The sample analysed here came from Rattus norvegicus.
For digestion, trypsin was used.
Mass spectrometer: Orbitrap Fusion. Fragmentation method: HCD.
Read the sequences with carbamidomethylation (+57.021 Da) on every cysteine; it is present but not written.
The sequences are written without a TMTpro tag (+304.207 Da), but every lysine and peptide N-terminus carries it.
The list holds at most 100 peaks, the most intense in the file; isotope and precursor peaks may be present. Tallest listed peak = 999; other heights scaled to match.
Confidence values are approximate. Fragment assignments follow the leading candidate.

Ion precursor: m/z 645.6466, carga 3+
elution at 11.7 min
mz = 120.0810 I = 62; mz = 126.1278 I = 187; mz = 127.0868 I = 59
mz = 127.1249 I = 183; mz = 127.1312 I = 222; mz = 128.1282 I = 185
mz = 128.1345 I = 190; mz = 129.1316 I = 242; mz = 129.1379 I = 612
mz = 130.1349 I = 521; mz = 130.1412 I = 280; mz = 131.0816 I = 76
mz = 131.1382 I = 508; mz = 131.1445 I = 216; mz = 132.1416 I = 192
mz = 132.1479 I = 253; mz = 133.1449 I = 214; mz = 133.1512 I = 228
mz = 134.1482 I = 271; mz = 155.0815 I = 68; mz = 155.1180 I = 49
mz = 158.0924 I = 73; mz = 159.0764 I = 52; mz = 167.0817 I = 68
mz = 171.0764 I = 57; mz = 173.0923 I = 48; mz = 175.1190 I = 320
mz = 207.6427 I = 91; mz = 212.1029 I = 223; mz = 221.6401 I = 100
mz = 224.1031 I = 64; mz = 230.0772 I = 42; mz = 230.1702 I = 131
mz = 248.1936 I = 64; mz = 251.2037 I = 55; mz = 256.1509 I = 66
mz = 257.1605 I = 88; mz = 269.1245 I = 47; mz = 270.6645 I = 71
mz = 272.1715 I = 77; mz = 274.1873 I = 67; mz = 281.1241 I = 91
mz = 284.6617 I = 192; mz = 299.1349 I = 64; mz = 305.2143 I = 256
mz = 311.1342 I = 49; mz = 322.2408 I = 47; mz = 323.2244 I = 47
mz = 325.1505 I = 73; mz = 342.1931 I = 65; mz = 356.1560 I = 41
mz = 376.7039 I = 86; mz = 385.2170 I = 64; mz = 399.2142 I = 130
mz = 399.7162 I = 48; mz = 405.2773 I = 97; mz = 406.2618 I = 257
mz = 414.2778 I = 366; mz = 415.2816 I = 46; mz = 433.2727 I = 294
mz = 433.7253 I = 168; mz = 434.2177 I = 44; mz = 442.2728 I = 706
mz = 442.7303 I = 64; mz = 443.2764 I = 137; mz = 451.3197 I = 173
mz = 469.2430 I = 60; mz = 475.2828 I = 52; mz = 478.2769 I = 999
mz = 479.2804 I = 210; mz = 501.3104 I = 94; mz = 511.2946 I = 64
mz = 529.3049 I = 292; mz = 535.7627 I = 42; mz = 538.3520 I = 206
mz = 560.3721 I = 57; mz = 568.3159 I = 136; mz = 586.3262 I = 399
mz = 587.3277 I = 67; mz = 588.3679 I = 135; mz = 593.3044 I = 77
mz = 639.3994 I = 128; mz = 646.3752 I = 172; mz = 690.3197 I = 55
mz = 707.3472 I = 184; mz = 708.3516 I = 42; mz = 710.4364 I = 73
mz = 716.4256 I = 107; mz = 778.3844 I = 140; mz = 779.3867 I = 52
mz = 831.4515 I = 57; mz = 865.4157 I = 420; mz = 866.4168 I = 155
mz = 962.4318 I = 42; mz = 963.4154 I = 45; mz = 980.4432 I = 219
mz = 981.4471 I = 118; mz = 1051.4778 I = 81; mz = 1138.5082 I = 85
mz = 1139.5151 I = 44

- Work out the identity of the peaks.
  175.1190 = y1, 274.1873 = y2, 478.2769 = y4, 593.3044 = y5, 707.3472 = y6, 778.3844 = y7, 865.4157 = y8, 980.4432 = y9, 1051.4778 = y10, 1138.5082 = y11, 442.2728 = b1, 221.6401 = b1++, 529.3049 = b2, 586.3262 = b3, 342.1931 = b4++, 399.2142 = b5++, 442.7303 = b6++, 535.7627 = b8++, 158.0924 = y1-NH3, 257.1605 = y2-NH3, 690.3197 = y6-NH3, 962.4318 = y9-H2O, 963.4154 = y9-NH3, 511.2946 = b2-H2O, 256.1509 = b2-H2O++, 568.3159 = b3-H2O, 284.6617 = b3-H2O++, 433.7253 = b6-H2O++, 434.2177 = b6-NH3++, 469.2430 = b7-H2O++, 414.2778 = a1, 501.3104 = a2, 127.0868 = internal GP-CO, 131.0816 = internal SA-CO, 155.0815 = internal GP, 159.0764 = internal SA, 212.1029 = internal PN, 230.0772 = internal ND, 269.1245 = internal GPN, 281.1241 = internal PNS-H2O, 299.1349 = internal PNS, 356.1560 = internal SGPN, 120.0810 = immonium F, 305.2143 = tag ion, 126.1278 = tag reporter, 127.1249 = tag reporter, 127.1312 = tag reporter, 128.1282 = tag reporter, 128.1345 = tag reporter, 129.1316 = tag reporter, 129.1379 = tag reporter, 130.1349 = tag reporter, 130.1412 = tag reporter, 131.1382 = tag reporter, 131.1445 = tag reporter, 132.1416 = tag reporter, 132.1479 = tag reporter, 133.1449 = tag reporter, 133.1512 = tag reporter, 134.1482 = tag reporter, 399.7162 = b5++ isotope, 415.2816 = a1 isotope, 443.2764 = b1 isotope, 479.2804 = y4 isotope, 587.3277 = b3 isotope, 708.3516 = y6 isotope, 779.3867 = y7 isotope, 866.4168 = y8 isotope, 981.4471 = y9 isotope, 1139.5151 = y11 isotope

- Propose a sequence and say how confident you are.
    HSGPNSADSANDGFVR, probability 99%

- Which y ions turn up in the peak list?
  y1, y2, y4, y5, y6, y7, y8, y9, y10 and y11.